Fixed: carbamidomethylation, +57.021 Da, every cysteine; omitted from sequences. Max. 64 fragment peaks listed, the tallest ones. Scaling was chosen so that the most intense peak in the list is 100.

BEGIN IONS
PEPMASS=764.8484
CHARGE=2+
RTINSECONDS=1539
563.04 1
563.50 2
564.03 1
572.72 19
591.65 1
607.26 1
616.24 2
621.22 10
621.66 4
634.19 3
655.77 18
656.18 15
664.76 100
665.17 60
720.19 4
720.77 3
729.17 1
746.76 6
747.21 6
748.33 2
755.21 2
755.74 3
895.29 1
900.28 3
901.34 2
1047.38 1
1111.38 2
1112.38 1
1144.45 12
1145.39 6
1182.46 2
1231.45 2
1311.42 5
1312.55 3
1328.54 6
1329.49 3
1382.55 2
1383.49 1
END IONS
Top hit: AEPSPFHEASEEAK
Match probability: 0.99
Molecular formula: C66H97N17O25
Monoisotopic mass: 1527.6842 Da
Matched intensity: 61%
Cleavages seen: 7 of 13
Neutral mass: 1527.682 Da
Order not fixed by the main ion series: A1-E2, P3-S4, P5-F6, H7-E8, A9-E11
Fragment annotation: 572.72 [y10²⁺], 634.19 [y6], 655.77 [y12-H2O²⁺], 664.76 [y12²⁺], 720.19 [y13-H2O²⁺], 755.74 [parent-H2O²⁺], 895.29 [b8], 900.28 [y8], 901.34 [y8 13C], 1144.45 [y10], 1145.39 [y10 13C], 1182.46 [b11], 1311.42 [b12], 1312.55 [b12 13C], 1328.54 [y12], 1329.49 [y12 13C], 1382.55 [b13], 1383.49 [b13 13C]

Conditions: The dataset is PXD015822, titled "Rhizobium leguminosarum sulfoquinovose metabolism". This sample is of Rhizobium cf. leguminosarum origin. Sample conditions: material: whole cell lysate; treatment: sulfoquinovose. Digest: trypsin. The fragmentation method was CID, and the measurements were made on LTQ Orbitrap Elite. Expect fragment mass errors of up to 0.5 m/z.